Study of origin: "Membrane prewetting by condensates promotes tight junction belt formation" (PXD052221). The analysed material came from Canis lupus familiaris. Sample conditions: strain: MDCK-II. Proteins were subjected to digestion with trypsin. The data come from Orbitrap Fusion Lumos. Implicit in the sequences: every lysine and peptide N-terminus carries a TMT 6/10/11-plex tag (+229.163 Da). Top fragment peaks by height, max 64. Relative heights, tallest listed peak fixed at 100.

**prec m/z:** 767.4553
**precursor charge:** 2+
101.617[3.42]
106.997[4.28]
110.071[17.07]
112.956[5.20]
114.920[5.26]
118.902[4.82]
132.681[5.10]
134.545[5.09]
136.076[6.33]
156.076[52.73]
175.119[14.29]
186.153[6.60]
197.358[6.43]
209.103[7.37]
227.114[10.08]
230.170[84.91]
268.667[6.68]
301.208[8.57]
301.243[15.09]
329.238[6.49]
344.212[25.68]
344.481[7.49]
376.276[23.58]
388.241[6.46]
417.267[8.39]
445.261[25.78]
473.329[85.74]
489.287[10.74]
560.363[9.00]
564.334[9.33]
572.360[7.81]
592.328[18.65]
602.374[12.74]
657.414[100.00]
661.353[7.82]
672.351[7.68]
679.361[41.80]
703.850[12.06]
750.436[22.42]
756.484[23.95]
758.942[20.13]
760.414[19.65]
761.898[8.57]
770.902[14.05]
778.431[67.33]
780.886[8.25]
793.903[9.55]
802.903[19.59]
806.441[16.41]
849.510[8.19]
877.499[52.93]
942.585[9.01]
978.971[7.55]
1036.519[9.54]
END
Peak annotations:
230.17 → cleaved tag
344.21 → b1
376.28 → y1
417.27 → a2
445.26 → b2
473.33 → y2
560.36 → y3
564.33 → a3
592.33 → b3
657.41 → y4
661.35 → b4-H2O
679.36 → b4
750.44 → a5
756.48 → y5
758.94 → parent-NH3 2+
760.41 → b5-H2O
778.43 → b5
877.50 → b6
942.59 → y7
Ranked matches:
1. NTFSVVPSPK 99%
Formula: C65[13C]8H118N14[15N]2O19
Intensity explained: 65%
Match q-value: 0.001